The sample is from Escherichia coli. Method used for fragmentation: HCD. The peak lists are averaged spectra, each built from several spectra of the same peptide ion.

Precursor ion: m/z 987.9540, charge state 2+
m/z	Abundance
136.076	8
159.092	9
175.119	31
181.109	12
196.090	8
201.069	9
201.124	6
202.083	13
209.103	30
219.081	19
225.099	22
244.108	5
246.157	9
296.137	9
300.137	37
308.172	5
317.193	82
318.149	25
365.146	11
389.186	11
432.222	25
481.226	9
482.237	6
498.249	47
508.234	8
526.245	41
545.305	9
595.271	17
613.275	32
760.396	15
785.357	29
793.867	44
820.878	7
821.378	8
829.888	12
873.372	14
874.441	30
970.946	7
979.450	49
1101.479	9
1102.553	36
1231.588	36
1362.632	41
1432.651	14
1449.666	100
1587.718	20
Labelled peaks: 175.12 = y1 +R, 246.16 = y2 +A, 317.19 = y3 +A, 432.22 = y4 +D, 545.31 = y5 +I, 760.40 = y7 +NT, 874.44 = y8 +N, 1102.55 = y10 +DI, 1231.59 = y11 +E, 1362.63 = y12 +M, 1449.67 = y13 +S, 793.87 = y14(2+) +H, 219.08 = b2 +MS, 318.15 = b3 +V, 389.19 = b4 +A, 526.25 = b5 +H, 613.28 = b6 +S, 1101.48 = b10, 1432.65 = y13-NH3, 785.36 = y14-NH3(2+), 201.07 = b2-H2O, 300.14 = b3-H2O, 508.23 = b5-H2O, 595.27 = b6-H2O, 498.25 = a5, 979.45 = p-NH3(2+), 181.11 = internal AH-CO, 209.10 = internal AH, 225.10 = internal HS, 296.14 = internal AHS, 308.17 = internal VAH
Proposed sequence: MSVAHSMEDINNTIDAAR
How sure: confident
Mods: none
Elemental formula: C79H131N25O30S2
Calculated mass: 1973.8935 Da
Explained intensity: 86%
Protein: Glutamate-1-semialdehyde 2,1-aminomutase (hemL, P23893)
Location: 403-420
Species: Escherichia coli
Residues whose order the peaks leave open: M1-S2, D9-I10, N12-T13